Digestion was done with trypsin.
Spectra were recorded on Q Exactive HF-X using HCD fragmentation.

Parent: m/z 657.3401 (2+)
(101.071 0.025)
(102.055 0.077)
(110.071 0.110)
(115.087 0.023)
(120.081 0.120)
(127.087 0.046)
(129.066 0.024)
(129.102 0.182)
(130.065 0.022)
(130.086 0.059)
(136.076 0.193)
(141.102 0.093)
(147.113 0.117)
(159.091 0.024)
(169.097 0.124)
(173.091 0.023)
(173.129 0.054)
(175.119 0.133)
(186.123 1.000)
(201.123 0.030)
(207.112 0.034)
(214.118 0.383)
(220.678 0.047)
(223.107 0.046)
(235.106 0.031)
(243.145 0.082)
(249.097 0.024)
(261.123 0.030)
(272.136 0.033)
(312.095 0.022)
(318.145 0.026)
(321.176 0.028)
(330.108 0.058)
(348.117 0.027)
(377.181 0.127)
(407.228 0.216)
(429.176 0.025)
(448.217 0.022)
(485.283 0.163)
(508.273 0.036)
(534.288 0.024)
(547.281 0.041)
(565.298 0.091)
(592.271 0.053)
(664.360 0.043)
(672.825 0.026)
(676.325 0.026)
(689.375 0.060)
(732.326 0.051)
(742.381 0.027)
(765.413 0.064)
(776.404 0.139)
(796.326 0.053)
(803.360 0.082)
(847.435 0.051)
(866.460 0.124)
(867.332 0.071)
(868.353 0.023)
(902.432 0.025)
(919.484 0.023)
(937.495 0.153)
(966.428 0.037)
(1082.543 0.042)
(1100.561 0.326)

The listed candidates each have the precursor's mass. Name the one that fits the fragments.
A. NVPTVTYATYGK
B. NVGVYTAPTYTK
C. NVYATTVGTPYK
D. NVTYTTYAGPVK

Answer C: NVYATTVGTPYK.

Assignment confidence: 99%
Ion assignments: a2 at 186.123, b2 at 214.118, y10 at 1100.561, y3 at 407.228, Imm-Y at 136.076, y1-18 at 129.102, y9 at 937.495, b3 at 377.181, y8 at 866.460, y1 at 147.113, y5 at 565.298, y7 at 765.413, y1-17 at 130.086, internal TV-28 at 173.129, y6 at 664.360, y10-18 at 1082.543, y5-18 at 547.281, y4 at 508.273, internal YA-28 at 207.112, internal YA at 235.106, internal TV at 201.123, internal PY at 261.123, y9-18 at 919.484, internal AT at 173.091, b4 at 448.217